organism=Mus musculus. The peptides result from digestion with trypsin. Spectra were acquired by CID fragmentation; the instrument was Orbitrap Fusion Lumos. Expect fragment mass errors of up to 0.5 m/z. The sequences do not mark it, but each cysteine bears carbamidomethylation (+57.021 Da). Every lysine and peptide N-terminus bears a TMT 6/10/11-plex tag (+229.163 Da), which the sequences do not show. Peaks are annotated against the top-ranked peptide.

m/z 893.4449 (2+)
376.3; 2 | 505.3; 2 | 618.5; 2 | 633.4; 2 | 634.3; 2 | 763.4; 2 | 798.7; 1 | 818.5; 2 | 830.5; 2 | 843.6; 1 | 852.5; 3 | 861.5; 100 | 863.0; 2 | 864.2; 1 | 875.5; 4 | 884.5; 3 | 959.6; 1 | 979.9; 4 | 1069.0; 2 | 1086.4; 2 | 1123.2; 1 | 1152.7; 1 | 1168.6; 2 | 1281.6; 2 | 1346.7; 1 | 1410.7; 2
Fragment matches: y3 618.5, b4 634.3, b5 763.4, precursor-18^2+ 884.5, b8 1168.6, b10 1410.7
Sequence: SSTEEEM[Oxidation]EIEK, fairly confident, 90%
PTMs: oxidation on M7
Intensity explained: 8%
Source protein: Golgb1 protein (Golgb1, B2RWW2)
Protein positions: 140-150
Taxon: Mus musculus
Measured neutral mass: 1784.875 Da